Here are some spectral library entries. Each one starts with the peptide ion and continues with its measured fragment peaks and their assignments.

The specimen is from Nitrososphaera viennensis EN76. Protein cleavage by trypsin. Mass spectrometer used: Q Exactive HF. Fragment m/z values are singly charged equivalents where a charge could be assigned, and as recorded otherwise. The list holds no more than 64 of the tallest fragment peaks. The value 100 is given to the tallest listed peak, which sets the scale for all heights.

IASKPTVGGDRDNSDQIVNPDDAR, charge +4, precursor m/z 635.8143
175.119 4 y1
185.129 4 b2
198.124 3 SK-H2O internal
214.119 4 VN internal
216.134 12 SK internal
246.156 21 y2
269.164 1
272.161 2 b3
287.171 2 ASK internal
328.113 1 PDD internal
361.183 8 y3
382.245 1 b4-H2O
400.255 3 b4
476.210 4 y4
556.236 2 y5-NH3
568.729 2
573.263 58 y5
611.243 2
653.253 6
670.280 7 y6-NH3
687.306 57 y6
697.425 3 b7
698.274 10
699.857 2 b14++
787.377 9
797.343 4
817.310 2
868.934 2 b17-H2O++
899.457 5 y8
945.365 4
1114.477 14
1131.506 2
1214.544 2
1242.536 21
1311.668 1 b13
1327.624 3
1329.607 5
1346.634 2
1355.619 9
1370.629 4
1400.636 3
1417.662 3
1440.637 2 y13-H2O
1457.663 11
1483.713 2
1495.715 2 b15-H2O
1510.687 3
1513.725 48 b15
1528.701 6
1530.750 20
1537.688 2
1568.734 1
1571.743 25
1606.747 2
1613.792 6 a16
1623.769 15 b16-H2O
1641.784 100 b16
1708.849 3
1726.871 12 a17
1737.845 4 b17-NH3
1754.868 28 b17
1843.818 2 y17
1853.940 3 b18
2140.982 3 y20
Estimated probability: 99%

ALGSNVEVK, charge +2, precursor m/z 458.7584
70.066 33
72.081 37 V immonium
84.045 4 E-H2O immonium
84.081 5 K-NH3 immonium
86.060 2
86.097 30 L/I immonium
87.056 11 N immonium
101.071 3
115.087 6
120.081 6
129.102 13 y1-H2O
130.086 2 y1-NH3
131.081 100
136.076 58
147.113 6 y1
157.133 41 a2
159.076 48
167.055 2
185.128 10 b2
198.123 3
207.113 5
225.043 2
226.118 24
226.155 29
228.098 10
235.108 8
235.144 16
235.160 2
239.095 2
244.165 37
246.108 7
246.181 5 y2
277.118 8
299.134 8
304.129 3
317.145 3
322.139 37
325.187 18
325.222 4
357.213 2 y3-H2O
358.172 2
372.260 3
375.224 2 y3
397.250 17
421.208 2
447.286 3
462.198 5
469.313 51
470.188 2
480.209 2
487.213 3
550.334 3
561.266 7
568.381 16
675.370 3 y6
680.416 3
696.443 2
697.442 4
714.375 2 y7-H2O
732.387 30 y7
776.476 7
793.491 20
794.495 75
893.562 3
Estimated probability: 99%

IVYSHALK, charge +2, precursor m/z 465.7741
64.978 2
69.070 3
70.066 7
72.081 19 V immonium
74.061 2
84.081 15 K-NH3 immonium
86.097 100 L/I immonium
110.071 5 H immonium
129.102 8 y1-H2O
130.086 4 y1-NH3
136.076 10 Y immonium
147.113 7 y1
151.084 3
157.134 4 AL-CO internal
158.964 16
175.119 3
177.100 2
185.128 3 AL internal
185.165 49 a2
187.144 2
201.123 2
209.103 4 HA internal
209.976 8
213.160 14 b2
234.145 2
260.197 2 y2
281.157 2
331.234 5 y3
352.921 2
359.697 2 y6++
361.025 3
362.026 5
363.024 5
366.618 7
370.151 2 YSH-H2O internal
371.837 8
388.160 6 YSH internal
428.612 3
430.892 4
436.718 5
444.221 9
450.660 3
459.199 12 YSHA internal
468.291 6 y4
503.179 2
544.288 3
554.269 2
555.324 8 y5
558.267 2
559.248 4
572.282 9
590.296 2
591.274 2
671.352 4 b6
700.379 2 y6-H2O
718.388 50 y6
811.193 7
817.238 2
817.455 17 y7
838.272 28
848.331 2
856.283 34
868.279 10
886.293 51
Estimated probability: 99%

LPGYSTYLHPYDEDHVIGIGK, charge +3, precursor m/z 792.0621
183.149 11 a2
186.124 4 y2-H2O
204.134 17 y2
210.089 11
211.143 4 b2
233.128 7 PY-CO internal
242.150 3
249.159 5
261.122 5 PY internal
268.165 5 b3
290.149 3
317.218 3 y3
318.144 8 PGY internal
374.239 22 y4
403.232 6
460.218 4
487.322 18 y5
559.574 3
574.297 3
586.390 3 y6
602.292 3
653.788 4
669.287 5 PGYSTY internal
719.341 3
723.448 8 y7
731.351 4 y13-H2O++
740.866 4
748.359 7
757.274 4 PYDEDH internal
764.360 3 b7-H2O
770.331 4
782.377 5 b7
789.827 3
822.374 12
824.353 3
838.350 5
838.856 8
856.352 4
857.866 3
878.435 5 y15++
881.399 3
887.890 4
891.436 3
895.901 6
919.426 14
924.416 3
969.432 5
1012.544 13
1026.447 4
1032.514 4 b9
1046.447 10
1139.535 4
1245.602 4 y11
1307.558 6
1331.040 3
1342.663 83 y12
1479.717 8 y13
1582.778 32
1856.918 9 y16
1943.942 33 y17
1944.876 9
2107.007 13 y18
2164.036 56 y19
2261.085 100 y20
Estimated probability: 99%